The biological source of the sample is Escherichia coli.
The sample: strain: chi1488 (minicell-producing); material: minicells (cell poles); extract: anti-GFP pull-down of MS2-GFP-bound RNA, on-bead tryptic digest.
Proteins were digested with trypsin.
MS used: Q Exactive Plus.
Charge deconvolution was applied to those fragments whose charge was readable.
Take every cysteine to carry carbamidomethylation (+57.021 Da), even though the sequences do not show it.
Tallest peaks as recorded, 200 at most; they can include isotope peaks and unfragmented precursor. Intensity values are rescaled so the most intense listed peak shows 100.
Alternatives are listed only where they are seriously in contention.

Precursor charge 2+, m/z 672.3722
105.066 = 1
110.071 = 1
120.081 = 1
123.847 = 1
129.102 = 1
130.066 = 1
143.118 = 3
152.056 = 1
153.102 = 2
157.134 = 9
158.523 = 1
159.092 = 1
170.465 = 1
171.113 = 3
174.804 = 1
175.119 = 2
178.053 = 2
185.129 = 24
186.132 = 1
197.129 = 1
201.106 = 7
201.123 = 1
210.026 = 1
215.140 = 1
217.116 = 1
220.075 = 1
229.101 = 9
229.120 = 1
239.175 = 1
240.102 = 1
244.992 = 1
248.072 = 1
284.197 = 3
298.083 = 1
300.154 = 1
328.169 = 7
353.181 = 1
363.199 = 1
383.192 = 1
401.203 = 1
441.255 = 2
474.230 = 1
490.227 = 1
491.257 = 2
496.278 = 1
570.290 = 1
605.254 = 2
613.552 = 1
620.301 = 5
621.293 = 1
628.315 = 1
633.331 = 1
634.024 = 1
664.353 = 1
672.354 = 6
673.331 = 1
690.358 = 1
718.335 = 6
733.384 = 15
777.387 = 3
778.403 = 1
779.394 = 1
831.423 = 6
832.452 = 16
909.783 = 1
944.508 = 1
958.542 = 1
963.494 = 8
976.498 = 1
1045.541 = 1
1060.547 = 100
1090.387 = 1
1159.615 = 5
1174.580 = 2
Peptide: ALVPMVIEQTSR
Match confidence: confident, 99%
Modifications: none
Theoretical neutral mass: 1342.7279 Da
Error: +1.5 ppm
Intensity explained: 77%
Backbone bonds with an ion: 9 of 11
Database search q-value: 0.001
From protein: ATP-dependent Clp protease proteolytic subunit (clpP, P0A6G9)
Protein positions: 15-26
Measured neutral mass: 1342.730 Da
Residues whose order the peaks leave open: A1-L2, T10-S11
Assignments: {"157.134": "a2", "175.119": "y1", "185.129": "b2", "186.132": "b2 iso1", "197.129": "VP internal", "201.106": "PM-CO internal", "229.101": "PM internal", "284.197": "b3", "328.169": "VPM internal", "363.199": "y3", "441.255": "LVPM internal", "474.230": "y4-NH3", "491.257": "y4", "620.301": "y5", "733.384": "y6", "832.452": "y7", "963.494": "y8", "1060.547": "y9", "1159.615": "y10"}